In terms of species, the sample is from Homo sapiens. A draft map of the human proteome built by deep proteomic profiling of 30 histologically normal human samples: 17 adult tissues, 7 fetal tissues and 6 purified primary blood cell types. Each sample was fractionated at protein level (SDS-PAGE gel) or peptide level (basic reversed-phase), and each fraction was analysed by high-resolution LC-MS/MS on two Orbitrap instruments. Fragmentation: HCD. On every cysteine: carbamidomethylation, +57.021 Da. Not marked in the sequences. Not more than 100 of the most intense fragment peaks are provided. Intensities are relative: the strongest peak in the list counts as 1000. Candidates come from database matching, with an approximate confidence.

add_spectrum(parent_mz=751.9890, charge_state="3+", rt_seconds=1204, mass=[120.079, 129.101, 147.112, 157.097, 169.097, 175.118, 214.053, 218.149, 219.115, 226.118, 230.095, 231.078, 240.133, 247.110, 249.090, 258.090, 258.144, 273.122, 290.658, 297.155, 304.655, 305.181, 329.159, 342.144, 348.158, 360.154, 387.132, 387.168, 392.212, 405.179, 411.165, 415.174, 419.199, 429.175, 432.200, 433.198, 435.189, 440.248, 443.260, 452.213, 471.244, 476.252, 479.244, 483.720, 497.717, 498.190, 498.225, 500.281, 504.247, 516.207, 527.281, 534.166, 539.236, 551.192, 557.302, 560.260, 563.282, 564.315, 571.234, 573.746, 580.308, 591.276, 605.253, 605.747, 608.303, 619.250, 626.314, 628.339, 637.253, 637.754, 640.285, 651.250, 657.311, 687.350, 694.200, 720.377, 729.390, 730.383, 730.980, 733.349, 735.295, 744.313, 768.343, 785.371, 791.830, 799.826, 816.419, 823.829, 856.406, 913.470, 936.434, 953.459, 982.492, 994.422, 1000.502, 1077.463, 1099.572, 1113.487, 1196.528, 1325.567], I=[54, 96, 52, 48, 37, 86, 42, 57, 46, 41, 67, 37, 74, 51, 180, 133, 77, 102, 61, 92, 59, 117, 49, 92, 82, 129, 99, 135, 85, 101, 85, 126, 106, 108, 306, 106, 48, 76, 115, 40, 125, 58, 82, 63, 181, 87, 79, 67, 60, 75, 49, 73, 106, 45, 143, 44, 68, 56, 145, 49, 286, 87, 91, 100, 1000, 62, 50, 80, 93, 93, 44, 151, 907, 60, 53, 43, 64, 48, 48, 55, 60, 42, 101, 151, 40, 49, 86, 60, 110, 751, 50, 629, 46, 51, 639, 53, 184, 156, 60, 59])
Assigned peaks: {"175.118": "y1 +R", "432.200": "y3 +PC", "560.260": "y4 +Q", "657.311": "y5 +P", "329.159": "y5(2+)", "785.371": "y6 +Q", "856.406": "y7 +A", "953.459": "y8 +P", "1113.487": "y9 +C", "823.829": "y13(2+)", "471.244": "b4", "608.303": "b5 +H", "304.655": "b5(2+)", "433.198": "b7(2+) +PC", "994.422": "b8 +E", "497.717": "b8(2+)", "571.234": "b9(2+) +M[Oxidation]", "651.250": "b10(2+) +C", "735.295": "b12(2+) +PA", "415.174": "y3-NH3", "640.285": "y5-NH3", "768.343": "y6-NH3", "936.434": "y8-NH3", "1196.528": "y10-CH4SO", "1325.567": "y11-CH4SO", "791.830": "y13-CH4SO(2+)", "591.276": "b5-NH3", "687.350": "b6-H2O", "1077.463": "b9-CH4SO", "580.308": "a5", "169.097": "int PA", "226.118": "int QP", "230.095": "int PC-CO", "258.090": "int PC", "297.155": "int PAQ", "387.132": "int PCE", "534.166": "int PCEM[Oxidation]", "694.200": "int PCEM[Oxidation]C"}
Candidates, best first: {"RAWGHPCEM[Oxidation]CPAQPQPCR": "99%"}
Modified residues: oxidation on M9 | Calculated monoisotopic mass: 2252.9449 Da | Error: +0.1 ppm | Explained intensity: 50% | Protein match: Fibrillin-2 (FBN2, P35556) | Protein positions: 245-262 | Taxon: Homo sapiens | Observed mass: 2252.945 Da